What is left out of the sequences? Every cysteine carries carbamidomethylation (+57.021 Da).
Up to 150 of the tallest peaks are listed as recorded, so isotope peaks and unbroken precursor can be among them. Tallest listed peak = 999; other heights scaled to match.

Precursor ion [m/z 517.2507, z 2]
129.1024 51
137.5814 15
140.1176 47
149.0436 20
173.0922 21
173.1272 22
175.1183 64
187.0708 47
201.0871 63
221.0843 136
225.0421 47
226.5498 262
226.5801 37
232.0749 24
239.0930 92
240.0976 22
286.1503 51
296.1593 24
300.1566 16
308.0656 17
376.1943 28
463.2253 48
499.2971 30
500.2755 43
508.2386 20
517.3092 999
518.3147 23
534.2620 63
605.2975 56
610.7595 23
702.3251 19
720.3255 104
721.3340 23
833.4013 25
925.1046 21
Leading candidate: EAIDAASGSGR
Reliability: 99%
Mods: none
Error: +3.1 ppm
Explained intensity: 21%
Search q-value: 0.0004
Order not fixed by the main ion series: E1-A2, G8-G10
Peak assignments: 173.0922 is a2+, 175.1183 is y1+, 201.0871 is b2+, 296.1593 is b3-H2O+, 300.1566 is int(AID), 376.1943 is y4+, 463.2253 is y5+, 508.2386 is prec-H2O++, 534.2620 is y6+, 605.2975 is y7+, 720.3255 is y8+, 721.3340 is y8+ 13C, 833.4013 is y9+

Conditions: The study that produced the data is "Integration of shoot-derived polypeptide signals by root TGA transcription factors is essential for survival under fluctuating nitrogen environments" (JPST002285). Organism: Arabidopsis thaliana. Cleavage enzyme: trypsin. Spectra from Orbitrap Exploris 480, fragmentation method HCD.